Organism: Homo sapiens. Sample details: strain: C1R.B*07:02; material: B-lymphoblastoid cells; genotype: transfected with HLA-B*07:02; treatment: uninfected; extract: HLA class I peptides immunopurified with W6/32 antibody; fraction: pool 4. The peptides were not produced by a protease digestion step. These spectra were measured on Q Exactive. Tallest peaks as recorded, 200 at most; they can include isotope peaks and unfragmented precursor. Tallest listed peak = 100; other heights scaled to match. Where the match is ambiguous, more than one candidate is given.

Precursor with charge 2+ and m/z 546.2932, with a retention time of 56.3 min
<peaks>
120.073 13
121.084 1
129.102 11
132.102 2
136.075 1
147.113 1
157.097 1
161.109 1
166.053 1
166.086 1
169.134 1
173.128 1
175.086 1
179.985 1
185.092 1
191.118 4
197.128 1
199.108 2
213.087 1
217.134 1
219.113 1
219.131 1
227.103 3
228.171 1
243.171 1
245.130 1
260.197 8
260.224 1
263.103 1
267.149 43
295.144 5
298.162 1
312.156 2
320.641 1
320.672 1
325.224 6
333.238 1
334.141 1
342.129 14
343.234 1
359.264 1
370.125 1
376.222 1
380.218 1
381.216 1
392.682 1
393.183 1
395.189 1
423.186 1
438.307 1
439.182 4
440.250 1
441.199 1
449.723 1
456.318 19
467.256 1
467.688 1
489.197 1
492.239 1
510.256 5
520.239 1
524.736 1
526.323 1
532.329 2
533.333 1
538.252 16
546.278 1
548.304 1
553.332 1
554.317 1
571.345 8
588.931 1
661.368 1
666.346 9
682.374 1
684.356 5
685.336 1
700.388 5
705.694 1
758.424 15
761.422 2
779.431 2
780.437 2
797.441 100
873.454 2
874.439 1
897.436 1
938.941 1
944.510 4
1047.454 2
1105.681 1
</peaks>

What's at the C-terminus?
Leucine or isoleucine (L/I).

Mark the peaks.
y1: 132.102
y2: 260.197
y3: 359.264
y4: 456.318
y5: 571.345
y6: 700.388
y7: 797.441
y8: 944.510
b2: 295.144
y2-NH3: 243.171
y4-H2O: 438.307
y5-H2O: 553.332
y5-NH3: 554.317
y6-H2O: 682.374
y7-H2O: 779.431
a2: 267.149
int PV-CO: 169.134
int DP-CO: 185.092
int PV: 197.128
int PE-CO: 199.108
int DP: 213.087
int FP-CO: 217.134
int PE: 227.103
int VK: 228.171
int FP: 245.130
int DPV: 312.156
int PVK: 325.224
int PED: 342.129
int PEDP: 439.182
int DPVK: 440.250
int EDPV: 441.199
int FPED: 489.197
int PEDPV: 538.252
int PEDPVK: 666.346

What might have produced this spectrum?
1. FFPEDPVKI	99%

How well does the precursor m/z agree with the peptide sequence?
Calculated m/z 546.2922 implies an error of +1.8 ppm.